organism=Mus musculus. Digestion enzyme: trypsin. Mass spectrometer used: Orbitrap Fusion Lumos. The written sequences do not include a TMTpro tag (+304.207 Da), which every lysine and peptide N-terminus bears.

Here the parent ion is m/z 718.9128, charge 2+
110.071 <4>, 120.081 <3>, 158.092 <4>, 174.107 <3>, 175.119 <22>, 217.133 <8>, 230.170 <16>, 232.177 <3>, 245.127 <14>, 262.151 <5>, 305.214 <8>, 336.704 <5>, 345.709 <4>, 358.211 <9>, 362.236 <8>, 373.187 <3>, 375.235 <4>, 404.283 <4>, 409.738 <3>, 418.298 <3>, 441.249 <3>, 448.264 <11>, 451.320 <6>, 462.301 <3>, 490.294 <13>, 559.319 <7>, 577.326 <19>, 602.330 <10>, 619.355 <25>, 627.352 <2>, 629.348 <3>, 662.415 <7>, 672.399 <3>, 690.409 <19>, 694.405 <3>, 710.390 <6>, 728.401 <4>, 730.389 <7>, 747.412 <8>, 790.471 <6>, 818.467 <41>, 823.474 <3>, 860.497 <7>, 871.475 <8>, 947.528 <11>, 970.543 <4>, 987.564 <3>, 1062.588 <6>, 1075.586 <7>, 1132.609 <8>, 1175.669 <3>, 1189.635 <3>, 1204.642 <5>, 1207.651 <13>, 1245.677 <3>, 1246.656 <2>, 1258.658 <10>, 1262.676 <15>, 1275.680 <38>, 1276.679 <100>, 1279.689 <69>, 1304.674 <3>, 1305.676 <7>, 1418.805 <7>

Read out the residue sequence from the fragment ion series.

Taking the precursor at m/z 718.9128 with its charge of 2+, we get a neutral mass of 1435.811 Da.

y ions, from the C-terminus, starting at water plus a proton (19.018):
y1 175.119: +156.101 = R
y2 262.151: +87.032 = S
y3 375.235: +113.084 = L/I
y5 619.355: +244.120 = a gap that may be F + P, or L/I + M (this step gives no order)
y6 747.412: +128.057 = Q
y7 860.497: +113.085 = L/I
y8 947.528: +87.031 = S
y9 1075.586: +128.058 = Q
Going from the last y ion to the whole peptide (MH+): 361.23 = G with the terminal +304.21

The b ladder begins at 1.007 (a proton) and is read from the N-terminus:
b1 362.236: +361.229 = G with the terminal +304.21
b2 490.294: +128.058 = Q
b3 577.326: +87.032 = S
b4 690.409: +113.083 = L/I
b5 818.467: +128.058 = Q
b7 1062.588: +244.121 = a gap that may be F + P, or L/I + M (this step gives no order)
b8 1175.669: +113.081 = L/I
What is left from the last b ion to MH+ less water: 243.14 = a gap that may be R + S (this step gives no order)

That gives GQSLQ<gap 244.121>LSR; these steps do not settle the rest. I and L are not distinguished.

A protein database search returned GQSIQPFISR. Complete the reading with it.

PF weighs 244.121, for the gap of 244.121.
Total: 1435.811 Da calculated, 1435.811 Da from the precursor.

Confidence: 99%
Peak identities: 120.081 immonium F; 158.092 y1-NH3; 175.119 y1; 245.127 y2-NH3; 262.151 y2; 305.214 tag ion; 358.211 y3-NH3; 362.236 b1; 373.187 int QPF; 375.235 y3; 462.301 a2; 490.294 b2; 559.319 b3-H2O; 577.326 b3; 602.330 y5-NH3; 619.355 y5; 662.415 a4; 672.399 b4-H2O; 690.409 b4; 730.389 y6-NH3; 747.412 y6; 790.471 a5; 818.467 b5; 860.497 y7; 947.528 y8; 1062.588 b7; 1075.586 y9; 1175.669 b8; 1245.677 b9-NH3